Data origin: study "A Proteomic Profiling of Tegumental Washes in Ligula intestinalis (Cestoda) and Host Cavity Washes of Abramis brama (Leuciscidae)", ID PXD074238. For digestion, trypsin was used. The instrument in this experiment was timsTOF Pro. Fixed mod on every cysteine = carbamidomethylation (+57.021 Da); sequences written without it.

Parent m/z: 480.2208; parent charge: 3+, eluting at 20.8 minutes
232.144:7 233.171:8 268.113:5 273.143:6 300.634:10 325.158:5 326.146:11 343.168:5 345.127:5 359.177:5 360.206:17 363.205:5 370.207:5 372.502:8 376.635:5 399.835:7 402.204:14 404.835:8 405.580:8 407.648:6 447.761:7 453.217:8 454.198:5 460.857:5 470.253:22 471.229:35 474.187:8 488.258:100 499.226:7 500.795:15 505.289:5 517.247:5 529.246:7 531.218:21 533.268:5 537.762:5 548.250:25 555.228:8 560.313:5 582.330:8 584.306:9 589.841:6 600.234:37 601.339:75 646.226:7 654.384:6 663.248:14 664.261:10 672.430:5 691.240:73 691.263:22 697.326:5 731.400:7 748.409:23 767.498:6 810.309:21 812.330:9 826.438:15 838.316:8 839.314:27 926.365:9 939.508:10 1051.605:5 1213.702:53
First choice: RDSDGCFIQQGR
Match confidence: 99%
Other candidates: none
Calculated mass: 1437.6419 Da
Intensity explained: 44%
Residues the ladder does not order: R1-D4, G11-R12
Peak labels: y(2) at 232.14, y(3)-NH3 at 343.17, y(3) at 360.21, int(IQQ) at 370.21, y(4)-NH3 at 471.23, b(4) at 474.19, y(4) at 488.26, b(5) at 531.22, y(5)-NH3 at 584.31, y(5) at 601.34, a(6) at 663.25, b(6) at 691.24, y(6) at 748.41, b(7) at 838.32